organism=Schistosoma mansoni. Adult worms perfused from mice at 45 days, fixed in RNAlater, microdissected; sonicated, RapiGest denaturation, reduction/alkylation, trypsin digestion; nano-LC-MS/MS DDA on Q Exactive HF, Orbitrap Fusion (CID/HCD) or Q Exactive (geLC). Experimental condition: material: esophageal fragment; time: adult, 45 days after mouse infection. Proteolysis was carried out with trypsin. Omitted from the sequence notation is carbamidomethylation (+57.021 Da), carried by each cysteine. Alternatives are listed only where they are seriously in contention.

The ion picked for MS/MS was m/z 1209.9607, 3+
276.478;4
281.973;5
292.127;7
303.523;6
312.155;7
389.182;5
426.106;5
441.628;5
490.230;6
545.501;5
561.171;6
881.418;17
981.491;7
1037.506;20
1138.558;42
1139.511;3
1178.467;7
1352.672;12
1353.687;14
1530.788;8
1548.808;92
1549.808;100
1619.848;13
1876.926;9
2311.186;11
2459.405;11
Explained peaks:
- 881.418: y8
- 1037.506: y10 +GV
- 1138.558: y11 +T
- 1548.808: y15
- 1619.848: y16 +A
- 490.230: b4
- 1530.788: y15-H2O
- 292.127: int YQ
- 312.155: int PDV
- 389.182: int PYQ
- 1549.808: y15+i
Candidates, best first:
  TPYQYLKPDVVSWGVQFAPVTLTGVTQTTESSK, probability 60%